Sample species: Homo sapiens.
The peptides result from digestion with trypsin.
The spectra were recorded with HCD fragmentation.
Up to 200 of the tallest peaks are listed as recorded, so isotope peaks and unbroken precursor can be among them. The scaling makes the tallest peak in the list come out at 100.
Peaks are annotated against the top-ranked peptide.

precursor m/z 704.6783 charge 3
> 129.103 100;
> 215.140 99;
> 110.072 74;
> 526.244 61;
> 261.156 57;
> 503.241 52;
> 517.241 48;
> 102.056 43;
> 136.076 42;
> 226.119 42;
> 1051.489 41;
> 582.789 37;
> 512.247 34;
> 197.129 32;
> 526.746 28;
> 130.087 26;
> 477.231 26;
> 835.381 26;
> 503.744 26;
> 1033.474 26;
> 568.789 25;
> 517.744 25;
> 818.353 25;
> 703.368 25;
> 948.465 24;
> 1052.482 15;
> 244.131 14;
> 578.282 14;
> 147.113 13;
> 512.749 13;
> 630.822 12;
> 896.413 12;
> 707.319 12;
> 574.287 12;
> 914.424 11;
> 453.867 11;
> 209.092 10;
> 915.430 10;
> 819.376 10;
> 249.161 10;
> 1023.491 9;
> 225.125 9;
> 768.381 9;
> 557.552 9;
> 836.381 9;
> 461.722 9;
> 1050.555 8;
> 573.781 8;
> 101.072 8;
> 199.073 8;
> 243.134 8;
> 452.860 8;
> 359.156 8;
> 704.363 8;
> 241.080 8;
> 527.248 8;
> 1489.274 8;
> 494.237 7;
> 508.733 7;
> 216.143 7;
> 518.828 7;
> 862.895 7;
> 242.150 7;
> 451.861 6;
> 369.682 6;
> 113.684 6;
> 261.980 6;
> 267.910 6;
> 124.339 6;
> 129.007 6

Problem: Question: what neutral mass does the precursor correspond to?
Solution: 2111.013 Da, calculated as (m/z − 1.00728) × 3.

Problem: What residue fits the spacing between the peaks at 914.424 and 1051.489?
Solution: The observed gap, 137.065, agrees with the residue mass of histidine (H), 137.059.

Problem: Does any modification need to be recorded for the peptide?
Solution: No, none to report.

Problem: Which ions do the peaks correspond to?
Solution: imm Q 101.072; a1 102.056; imm H 110.072; y1-H2O 129.103; y1-NH3 130.087; y1 147.113; a2 215.140; a2 M+1 216.143; b2-H2O 225.125; int(IQ) 242.150; b2 243.134; y2-NH3 244.131; y2 261.156; int(QET) 359.156; y4 477.231; b8-H2O^2 517.241; b8-H2O^2 M+1 517.744; b8^2 526.244; b8^2 M+1 526.746; b8^2 M+2 527.248; b9-H2O^2 573.781; b9-H2O^2 M+1 574.287; y5 578.282; b9^2 582.789; b10-NH3^2 630.822; y6 707.319; y7-NH3 818.353; y7 835.381; y7 M+1 836.381; b7-H2O 896.413; b7 914.424; b7 M+1 915.430; y8 948.465; a8 1023.491; b8-H2O 1033.474; b8 1051.489

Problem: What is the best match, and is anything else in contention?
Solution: ELEEQREHLIQETSENK
Chance of being right: 99%

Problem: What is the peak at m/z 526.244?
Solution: Peak at m/z 526.244, assigned b8^2: the first 8 residues (ELEEQREH), charge 2+.